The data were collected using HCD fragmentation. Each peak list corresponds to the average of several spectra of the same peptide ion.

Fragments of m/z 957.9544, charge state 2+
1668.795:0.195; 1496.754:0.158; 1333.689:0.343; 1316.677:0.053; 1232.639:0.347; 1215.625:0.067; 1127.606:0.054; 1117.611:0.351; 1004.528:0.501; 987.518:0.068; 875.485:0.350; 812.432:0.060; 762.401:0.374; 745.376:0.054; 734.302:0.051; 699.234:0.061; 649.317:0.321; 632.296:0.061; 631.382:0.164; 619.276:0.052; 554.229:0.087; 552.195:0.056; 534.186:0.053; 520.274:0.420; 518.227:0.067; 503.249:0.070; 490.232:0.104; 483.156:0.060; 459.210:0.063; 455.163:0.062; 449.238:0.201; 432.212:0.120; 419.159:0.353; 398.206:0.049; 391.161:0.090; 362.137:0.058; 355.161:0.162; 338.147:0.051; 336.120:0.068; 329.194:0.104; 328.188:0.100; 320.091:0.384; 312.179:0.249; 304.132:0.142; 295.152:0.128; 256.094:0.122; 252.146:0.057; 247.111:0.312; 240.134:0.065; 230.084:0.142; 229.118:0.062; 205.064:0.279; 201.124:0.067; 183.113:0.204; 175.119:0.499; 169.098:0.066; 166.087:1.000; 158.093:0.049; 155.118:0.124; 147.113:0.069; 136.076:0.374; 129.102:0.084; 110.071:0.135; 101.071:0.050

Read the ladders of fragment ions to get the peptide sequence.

For the precursor at m/z 957.9544 in charge state 2+, the neutral mass is 1913.894 Da.

Here is the y series, read from the C-terminus and starting from water plus a proton (19.018):
y1 175.119: +156.101 = R
y2 312.179: +137.060 = H
y3 449.238: +137.059 = H
y4 520.274: +71.036 = A
y5 649.317: +129.043 = E
y6 762.401: +113.084 = L/I
y7 875.485: +113.084 = L/I
y8 1004.528: +129.043 = E
y9 1117.611: +113.083 = L/I
y10 1232.639: +115.028 = D
y11 1333.689: +101.050 = T
y12 1496.754: +163.065 = Y
y14 1668.795: +172.041 = a gap (could be D + G, in either order)
Gap from the last y ion to MH+: 246.11 = a gap (could be M(+15.99) + V, in either order)

Take a proton (1.007) as the start and read the b series from the N-terminus:
b2 247.111: +246.104 = a gap (could be M(+15.99) + V, in either order)
b3 304.132: +57.021 = G
b4 419.159: +115.027 = D

Together the steps give {246.104}GDYTDLELLEAHHR, with each open stretch written as its mass. Leu and Ile weigh the same, so both are written L.

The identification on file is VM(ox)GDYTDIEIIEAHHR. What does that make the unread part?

246.104 Da is VM(ox), whose residues add up to 246.104.
Whole peptide: calculated 1913.894 Da, measured 1913.894.

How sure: very strong, 99%
Peak labels: y1 at 175.119, y2 at 312.179, y3 at 449.238, y4 at 520.274, y5 at 649.317, y6 at 762.401, y7 at 875.485, y8 at 1004.528, y9 at 1117.611, y10 at 1232.639, y11 at 1333.689, y12 at 1496.754, y14 at 1668.795, b2 at 247.111, b3 at 304.132, b4 at 419.159, y1-NH3 at 158.093, y2-NH3 at 295.152, y3-NH3 at 432.212, y4-NH3 at 503.249, y5-NH3 at 632.296, y6-NH3 at 745.376, b2-CH4SO at 183.113, b3-CH4SO at 240.134, b4-CH4SO at 355.161, b5-CH4SO at 518.227, b6-CH4SO at 619.276, b7-CH4SO at 734.302, a4 at 391.161, internal-DI-CO at 201.124, internal-M(ox)G at 205.064, internal-DI at 229.118, internal-M(ox)GD at 320.091, internal-GDY at 336.120, internal-EAH at 338.147, internal-TDIE at 459.210, internal-M(ox)GDY at 483.156, Imm-H at 110.071, Imm-Y at 136.076